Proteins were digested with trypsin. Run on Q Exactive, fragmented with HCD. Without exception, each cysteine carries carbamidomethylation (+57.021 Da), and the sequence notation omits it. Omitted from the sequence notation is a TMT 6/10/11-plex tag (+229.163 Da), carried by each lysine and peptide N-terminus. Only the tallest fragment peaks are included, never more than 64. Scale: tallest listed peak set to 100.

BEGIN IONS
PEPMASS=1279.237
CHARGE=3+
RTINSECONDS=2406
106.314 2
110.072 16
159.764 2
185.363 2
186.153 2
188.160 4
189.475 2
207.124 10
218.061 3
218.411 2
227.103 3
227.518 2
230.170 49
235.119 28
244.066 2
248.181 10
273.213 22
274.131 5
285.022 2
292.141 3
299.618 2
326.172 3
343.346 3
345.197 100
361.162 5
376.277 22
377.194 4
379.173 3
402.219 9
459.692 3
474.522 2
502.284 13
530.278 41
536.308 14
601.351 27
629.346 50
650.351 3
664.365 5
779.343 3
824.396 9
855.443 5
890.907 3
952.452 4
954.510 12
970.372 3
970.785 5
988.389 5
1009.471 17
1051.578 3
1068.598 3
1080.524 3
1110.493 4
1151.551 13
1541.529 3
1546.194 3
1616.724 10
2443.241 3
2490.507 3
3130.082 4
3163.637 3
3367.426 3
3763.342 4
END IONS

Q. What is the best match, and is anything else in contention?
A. DGQVPEVLGCGCDPHGSISSQCDAAGQCQCK - almost certain, 99%

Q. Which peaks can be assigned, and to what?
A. y1 (376.28) | y2 (536.31) | y3 (664.37) | y4 (824.40) | y5 (952.45) | y6 (1009.47) | y8 (1151.55) | y18^2+ (1110.49) | b1 (345.20) | b2 (402.22) | b3 (530.28) | b4 (629.35) | b6 (855.44) | b7 (954.51) | b13 (1616.72) | a3 (502.28) | a4 (601.35) | internal-PH-CO (207.12) | internal-GC (218.06) | internal-PE (227.10) | internal-PH (235.12) | internal-PHG (292.14) | internal-VPE (326.17) | internal-PHGS (379.17) | Imm-H (110.07) | intact tag (230.17)

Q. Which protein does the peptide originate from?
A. Basement membrane-specific heparan sulfate proteoglycan core protein (Hspg2, Q05793), residues 1266 to 1296.

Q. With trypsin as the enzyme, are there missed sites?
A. Zero.